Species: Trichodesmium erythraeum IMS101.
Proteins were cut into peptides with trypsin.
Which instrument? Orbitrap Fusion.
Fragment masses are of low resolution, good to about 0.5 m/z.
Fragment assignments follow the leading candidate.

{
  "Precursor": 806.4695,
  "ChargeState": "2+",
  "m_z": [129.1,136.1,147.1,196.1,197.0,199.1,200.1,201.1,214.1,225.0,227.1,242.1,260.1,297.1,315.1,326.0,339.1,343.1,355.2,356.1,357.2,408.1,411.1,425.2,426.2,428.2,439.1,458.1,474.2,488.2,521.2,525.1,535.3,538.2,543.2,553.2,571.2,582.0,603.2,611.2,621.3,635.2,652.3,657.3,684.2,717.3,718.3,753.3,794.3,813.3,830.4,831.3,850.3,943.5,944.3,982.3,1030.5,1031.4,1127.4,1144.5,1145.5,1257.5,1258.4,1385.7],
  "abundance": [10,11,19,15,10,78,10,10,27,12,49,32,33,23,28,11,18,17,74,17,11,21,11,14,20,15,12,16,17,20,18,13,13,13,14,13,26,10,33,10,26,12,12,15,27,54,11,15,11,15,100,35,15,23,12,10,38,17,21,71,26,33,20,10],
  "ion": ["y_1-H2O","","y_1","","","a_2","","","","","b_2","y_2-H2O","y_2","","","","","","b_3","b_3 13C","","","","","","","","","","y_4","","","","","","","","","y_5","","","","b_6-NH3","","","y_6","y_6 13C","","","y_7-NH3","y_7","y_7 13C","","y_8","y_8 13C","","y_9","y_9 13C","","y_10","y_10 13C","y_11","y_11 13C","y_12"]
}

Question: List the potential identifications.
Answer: {"LIQINSILNDLDLK": 0.99}

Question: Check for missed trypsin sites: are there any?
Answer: No missed cleavages.

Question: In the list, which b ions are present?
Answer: b2 and b3.

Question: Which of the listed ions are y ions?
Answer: y1, y2, y4, y5, y6, y7, y8, y9, y10, y11 and y12.